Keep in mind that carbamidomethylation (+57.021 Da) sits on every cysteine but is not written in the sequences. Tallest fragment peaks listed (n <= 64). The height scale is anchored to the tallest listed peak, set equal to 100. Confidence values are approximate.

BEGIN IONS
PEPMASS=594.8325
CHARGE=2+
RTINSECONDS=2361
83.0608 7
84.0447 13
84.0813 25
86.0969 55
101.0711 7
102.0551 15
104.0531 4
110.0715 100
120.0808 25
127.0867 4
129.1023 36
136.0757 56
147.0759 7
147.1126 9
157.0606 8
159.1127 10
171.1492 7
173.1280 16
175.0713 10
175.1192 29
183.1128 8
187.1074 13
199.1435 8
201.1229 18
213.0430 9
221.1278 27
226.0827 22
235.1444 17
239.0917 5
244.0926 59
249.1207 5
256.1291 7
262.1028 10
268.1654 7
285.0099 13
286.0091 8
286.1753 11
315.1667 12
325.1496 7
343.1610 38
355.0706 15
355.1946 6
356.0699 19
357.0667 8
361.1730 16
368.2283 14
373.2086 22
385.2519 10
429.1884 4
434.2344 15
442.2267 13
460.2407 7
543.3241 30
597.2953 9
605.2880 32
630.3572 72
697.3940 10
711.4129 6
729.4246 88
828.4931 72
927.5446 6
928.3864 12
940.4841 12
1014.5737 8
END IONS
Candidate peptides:
* SSSVVVSGTPIR 99%
Elemental formula: C50H89N15O18
Theoretical neutral mass: 1187.6510 Da
Intensity explained: 50%
Backbone bonds with an ion: 8 of 11
Precursor neutral mass: 1187.650 Da
Matched peaks:
175.1192 y1+
385.2519 y3+
543.3241 y5+
630.3572 y6+
729.4246 y7+
828.4931 y8+
175.0713 b2+
262.1028 b3+
361.1730 b4+
460.2407 b5+
368.2283 y3-NH3+
711.4129 y7-H2O+
157.0606 b2-H2O+
244.0926 b3-H2O+
343.1610 b4-H2O+
442.2267 b5-H2O+
147.0759 a2+
159.1127 int. SV-CO
171.1492 int. VV-CO
187.1074 int. SV
199.1435 int. VV
256.1291 int. GTP
268.1654 int. SVV-H2O
286.1753 int. SVV
373.2086 int. SSVV
86.0969 imm. L/I

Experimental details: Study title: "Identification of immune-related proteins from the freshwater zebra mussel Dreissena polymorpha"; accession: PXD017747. The biological source of the sample is Dreissena polymorpha. The proteins underwent trypsin digestion. Measurements were performed with Q Exactive HF as the instrument.